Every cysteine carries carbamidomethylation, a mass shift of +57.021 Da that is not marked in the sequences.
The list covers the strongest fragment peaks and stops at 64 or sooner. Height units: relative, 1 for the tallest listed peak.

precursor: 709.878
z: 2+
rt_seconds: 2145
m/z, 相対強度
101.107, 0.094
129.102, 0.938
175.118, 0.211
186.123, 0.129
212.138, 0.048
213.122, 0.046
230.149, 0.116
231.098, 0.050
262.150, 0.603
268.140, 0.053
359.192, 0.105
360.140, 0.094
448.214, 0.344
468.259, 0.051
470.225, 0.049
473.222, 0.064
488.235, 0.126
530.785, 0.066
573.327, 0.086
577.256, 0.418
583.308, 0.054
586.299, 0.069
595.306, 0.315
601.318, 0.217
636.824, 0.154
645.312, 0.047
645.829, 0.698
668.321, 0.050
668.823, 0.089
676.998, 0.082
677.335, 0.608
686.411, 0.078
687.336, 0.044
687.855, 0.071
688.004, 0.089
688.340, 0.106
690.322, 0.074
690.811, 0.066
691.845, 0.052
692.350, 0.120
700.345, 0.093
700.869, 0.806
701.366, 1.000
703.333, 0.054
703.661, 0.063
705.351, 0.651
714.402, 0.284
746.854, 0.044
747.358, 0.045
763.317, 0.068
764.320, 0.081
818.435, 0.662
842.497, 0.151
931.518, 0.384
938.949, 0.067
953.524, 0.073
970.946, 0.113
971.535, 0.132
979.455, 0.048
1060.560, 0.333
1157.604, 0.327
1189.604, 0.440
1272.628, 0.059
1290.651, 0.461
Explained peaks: a1 101.11; y1 175.12; b2-H2O 212.14; b2-NH3 213.12; b2 230.15; TE internal 231.10; y2 262.15; b3 359.19; TEE internal 360.14; y4 448.21; b4-H2O 470.23; TEEL internal 473.22; b4 488.24; y9++ 530.79; a5 573.33; y5 577.26; b5-H2O 583.31; y10-H2O++ 586.30; y10++ 595.31; b5 601.32; y11-H2O++ 636.82; y11++ 645.83; a6 686.41; y6-H2O 687.34; prec-H2O++ 700.87; prec-NH3++ 701.37; y6 705.35; b6 714.40; y7 818.44; b7 842.50; y8 931.52; b8-H2O 953.52; b8 971.54; y9 1060.56; b10 1157.60; y10 1189.60; y11 1290.65
Call: KTEELLKEGESR - 99%
Matched intensity: 75%
Bond coverage: 10 of 11
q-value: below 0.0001
Measured neutral mass: 1417.741 Da

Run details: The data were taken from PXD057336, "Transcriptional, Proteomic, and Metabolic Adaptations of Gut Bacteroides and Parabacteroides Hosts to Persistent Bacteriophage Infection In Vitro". Pellets and lyophilized supernatants were lysed in SDS/TEAB, reduced with DTT, alkylated with IAA and trypsin-digested on S-Trap columns. 1D nanoLC-MS/MS ran on a 75 cm C18 column with a 140 min gradient on an Orbitrap Exploris 480, top-15 DDA. The proteins had been digested by trypsin. MS2 spectra: HCD, acquired on Orbitrap Exploris 480.